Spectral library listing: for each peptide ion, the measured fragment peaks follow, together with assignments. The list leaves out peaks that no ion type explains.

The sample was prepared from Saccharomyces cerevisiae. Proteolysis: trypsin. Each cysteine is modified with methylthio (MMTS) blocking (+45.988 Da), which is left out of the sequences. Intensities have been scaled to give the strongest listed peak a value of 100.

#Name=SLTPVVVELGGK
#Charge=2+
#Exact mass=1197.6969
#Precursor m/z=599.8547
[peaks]
129.103 100 y1-H2O
130.087 15 y1-NH3
147.114 24 y1
173.129 74 a2
201.124 71 b2
261.157 13 y3
296.197 13 internal PVV
298.177 8 internal TPV
302.173 15 b3
374.242 15 y4
449.277 35 y9^2+
490.794 12 y10-H2O^2+
499.801 8 y10^2+
503.285 16 y5
524.313 10 internal PVVVE
602.354 31 y6
701.423 69 y7
800.489 25 y8
897.543 72 y9
998.589 14 y10
P(correct): 99%

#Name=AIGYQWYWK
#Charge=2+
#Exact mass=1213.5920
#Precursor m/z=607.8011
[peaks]
101.071 13 immonium Q
129.103 10 y1-H2O
130.087 8 y1-NH3
136.076 28 immonium Y
147.113 15 y1
157.134 100 a2
159.093 14 immonium W
185.129 19 b2
193.098 9 internal GY-CO
221.093 4 internal GY
242.152 4 b3
292.130 4 internal YQ
315.148 4 internal QW
333.193 19 y2
349.152 15 internal GYQ
478.210 5 internal YQW
496.261 18 y3
535.233 10 internal GYQW
682.338 15 y4
793.375 8 y5-NH3
810.405 7 y5
1030.480 37 y7
P(correct): 99%

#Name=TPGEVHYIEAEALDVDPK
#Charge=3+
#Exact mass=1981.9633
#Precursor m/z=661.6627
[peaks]
102.055 16 immonium E
110.072 17 immonium H
129.103 31 y1-H2O
130.087 7 y1-NH3
136.076 43 immonium Y
147.114 19 y1
171.114 16 a2
199.109 7 b2
201.089 8 internal EA
226.157 12 y2-H2O
243.135 7 internal IE
244.167 100 y2
311.154 8 b6^2+
342.162 7 y3-NH3
359.195 7 y3
392.688 9 b7^2+
458.266 9 y4
513.750 9 b9^2+
514.250 10 b9^2+ M+1
520.252 11 internal PGEVH
549.268 14 b10^2+
573.292 15 y5
603.292 11 b6-H2O
613.792 7 b11^2+
621.301 16 b6
683.316 9 internal PGEVHY
686.379 13 y6
757.413 15 y7
763.358 11 b14^2+
784.364 10 b7
886.462 8 y8
897.454 7 b8
957.494 13 y9
1086.535 11 y10
P(correct): 99%